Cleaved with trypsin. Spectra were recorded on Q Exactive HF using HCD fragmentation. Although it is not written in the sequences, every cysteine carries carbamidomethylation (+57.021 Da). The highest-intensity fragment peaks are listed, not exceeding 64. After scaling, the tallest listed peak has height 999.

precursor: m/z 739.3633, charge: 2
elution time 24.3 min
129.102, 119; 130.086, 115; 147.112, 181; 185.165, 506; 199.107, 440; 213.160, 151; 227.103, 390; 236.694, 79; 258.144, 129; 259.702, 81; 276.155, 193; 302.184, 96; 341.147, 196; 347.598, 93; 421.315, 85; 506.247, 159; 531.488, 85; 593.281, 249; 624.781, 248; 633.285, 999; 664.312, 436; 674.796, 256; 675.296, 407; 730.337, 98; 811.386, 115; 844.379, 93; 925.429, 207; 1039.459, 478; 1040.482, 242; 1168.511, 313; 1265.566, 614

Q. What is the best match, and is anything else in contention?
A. IVPENNFASTEEK
Chance of being right: 99%
Competing matches: n/a

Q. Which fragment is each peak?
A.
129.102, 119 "y1-H2O"; 130.086, 115 "y1-NH3"; 147.112, 181 "y1"; 185.165, 506 "a2"; 199.107, 440 "int. PE-CO"; 213.160, 151 "b2"; 227.103, 390 "int. PE"; 236.694, 79 "none"; 258.144, 129 "y2-H2O"; 259.702, 81 "none"; 276.155, 193 "y2"; 302.184, 96 "none"; 341.147, 196 "int. PEN"; 347.598, 93 "none"; 421.315, 85 "none"; 506.247, 159 "y4"; 531.488, 85 "none"; 593.281, 249 "y5"; 624.781, 248 "y11-NH3++"; 633.285, 999 "y11++"; 664.312, 436 "y6"; 674.796, 256 "none"; 675.296, 407 "none"; 730.337, 98 "none"; 811.386, 115 "y7"; 844.379, 93 "none"; 925.429, 207 "y8"; 1039.459, 478 "y9"; 1040.482, 242 "none"; 1168.511, 313 "y10"; 1265.566, 614 "y11"